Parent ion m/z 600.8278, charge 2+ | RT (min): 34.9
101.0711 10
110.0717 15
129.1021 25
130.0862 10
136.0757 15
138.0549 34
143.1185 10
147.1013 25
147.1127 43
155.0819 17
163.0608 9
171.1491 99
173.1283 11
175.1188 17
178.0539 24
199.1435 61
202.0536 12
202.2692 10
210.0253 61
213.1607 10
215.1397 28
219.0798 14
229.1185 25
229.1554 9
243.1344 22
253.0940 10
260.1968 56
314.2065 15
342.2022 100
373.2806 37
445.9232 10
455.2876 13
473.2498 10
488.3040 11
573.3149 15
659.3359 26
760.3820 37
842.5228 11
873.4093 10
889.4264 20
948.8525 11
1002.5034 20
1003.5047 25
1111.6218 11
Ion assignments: 147.1127 = y1 +K, 659.3359 = y7, 760.3820 = y8 +T, 889.4264 = y9 +E, 1002.5034 = y10 +L, 199.1435 = b2 +VV, 129.1021 = y1-H2O, 130.0862 = y1-NH3, 171.1491 = a2, 342.2022 = internal VLE, 1003.5047 = y10 iso1
Proposed sequence: VVLETPDSAAAK (90%)
Precursor error: +1.1 ppm | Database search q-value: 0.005 | Order not fixed by the main ion series: P6-A11

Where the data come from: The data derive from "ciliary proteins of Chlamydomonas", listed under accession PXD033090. Sample source (organism): Chlamydomonas reinhardtii. Recorded for this sample: strain: 21gr (CC-1690, mt+); genotype: wild type; material: cilia. Cleavage enzyme: trypsin. For these measurements the instrument was Q Exactive HF and fragmentation was done by HCD.